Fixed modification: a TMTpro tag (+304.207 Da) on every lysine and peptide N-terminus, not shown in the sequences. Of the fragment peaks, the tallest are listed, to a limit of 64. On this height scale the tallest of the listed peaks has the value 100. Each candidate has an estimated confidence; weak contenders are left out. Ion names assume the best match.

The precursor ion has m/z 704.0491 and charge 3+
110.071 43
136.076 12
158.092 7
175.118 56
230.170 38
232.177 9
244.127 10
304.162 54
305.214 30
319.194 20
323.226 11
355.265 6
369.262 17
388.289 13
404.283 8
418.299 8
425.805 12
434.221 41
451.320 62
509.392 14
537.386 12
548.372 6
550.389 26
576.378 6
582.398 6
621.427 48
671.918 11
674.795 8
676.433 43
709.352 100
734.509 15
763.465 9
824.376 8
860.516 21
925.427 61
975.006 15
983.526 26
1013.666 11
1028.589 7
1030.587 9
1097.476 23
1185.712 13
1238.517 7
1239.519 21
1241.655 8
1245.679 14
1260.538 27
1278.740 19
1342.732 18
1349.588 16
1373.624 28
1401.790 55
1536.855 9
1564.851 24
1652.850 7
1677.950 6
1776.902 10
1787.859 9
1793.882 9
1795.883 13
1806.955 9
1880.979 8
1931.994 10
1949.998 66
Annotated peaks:
136.076	immonium Y
158.092	y1-17
175.118	y1
304.162	y2
305.214	whole tag
369.262	b1^2+
425.805	b2^2+
709.352	y5
824.376	y6
925.427	y7
1013.666	b3
1097.476	y9
1185.712	b5
1260.538	y10
1373.624	y11
1401.790	b7
1536.855	a8
1564.851	b8
1677.950	b9
Best candidate: KLYGDTDYLEER (99%)
Theoretical neutral mass: 2109.1239 Da
Bonds covered: 10 of 11
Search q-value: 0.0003
Protein: CTP synthase 1 (Ctps1, P70698)
Location: 466-477
Neutral mass: 2109.125 Da

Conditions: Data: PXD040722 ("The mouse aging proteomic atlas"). Sample from Mus musculus. Enzymatic digestion was performed using trypsin. The instrument in this experiment was Orbitrap Fusion Lumos.